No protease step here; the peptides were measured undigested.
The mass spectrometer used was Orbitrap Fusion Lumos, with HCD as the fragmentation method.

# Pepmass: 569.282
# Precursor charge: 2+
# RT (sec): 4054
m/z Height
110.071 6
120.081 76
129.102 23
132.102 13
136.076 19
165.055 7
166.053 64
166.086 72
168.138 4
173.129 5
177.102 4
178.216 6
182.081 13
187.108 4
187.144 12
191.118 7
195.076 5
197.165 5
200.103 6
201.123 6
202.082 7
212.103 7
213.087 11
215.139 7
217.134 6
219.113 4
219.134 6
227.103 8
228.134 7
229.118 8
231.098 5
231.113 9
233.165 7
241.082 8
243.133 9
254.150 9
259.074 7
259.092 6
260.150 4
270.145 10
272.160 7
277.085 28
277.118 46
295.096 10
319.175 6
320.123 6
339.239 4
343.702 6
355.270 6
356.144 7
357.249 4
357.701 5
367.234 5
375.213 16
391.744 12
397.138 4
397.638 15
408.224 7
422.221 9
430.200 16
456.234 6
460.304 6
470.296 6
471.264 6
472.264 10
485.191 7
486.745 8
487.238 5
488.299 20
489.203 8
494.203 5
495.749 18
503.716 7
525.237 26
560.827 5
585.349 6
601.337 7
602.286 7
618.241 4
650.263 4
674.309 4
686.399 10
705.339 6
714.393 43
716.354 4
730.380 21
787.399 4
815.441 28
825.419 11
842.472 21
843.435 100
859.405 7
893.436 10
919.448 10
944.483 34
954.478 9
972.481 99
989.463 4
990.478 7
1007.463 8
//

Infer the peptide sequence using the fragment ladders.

Precursor m/z = 569.282, charge = 2+, neutral mass = 1136.549 Da.

y series from the C-terminal end, starting value H2O + H+ (19.018):
y1 166.086: +147.068 = F
y 650.263: +484.177 = residues left unassigned
y 919.448: +269.185 = a gap that fits L/I + R (order open)
y 990.478: +71.030 = A
From the final y ion to the full peptide (MH+): 147.08 = F

The b-ion series, read from the N-terminus, with a start of 1.007 (one proton):
b2 219.113: +218.106 = a gap that fits A + F (order open)
b3 375.213: +156.100 = R
b4 488.299: +113.086 = L/I
b5 585.349: +97.050 = P
b6 714.393: +129.044 = E
b7 843.435: +129.042 = E
b8 972.481: +129.046 = E
Taking water and the last b ion from MH+ leaves 147.07 = F

Answer: the peptide is FARLPEEEF, with calculated mass 1136.550 Da. The mass differences alone cannot distinguish L from I.

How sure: 99%
Ions assigned:
166.09  y1
650.26  y5
919.45  y7
990.48  y8
495.75  y8++
219.11  b2
375.21  b3
488.30  b4
585.35  b5
714.39  b6
357.70  b6++
843.44  b7
422.22  b7++
972.48  b8
486.75  b8++
277.12  y2-H2O
487.24  y8-NH3++
471.26  b4-NH3
825.42  b7-H2O
954.48  b8-H2O
191.12  a2
460.30  a4
686.40  a6
815.44  a7
944.48  a8
227.10  int PE
231.10  int EE-CO
241.08  int EE-H2O
259.09  int EE
356.14  int PEE
485.19  int PEEE
120.08  Imm-F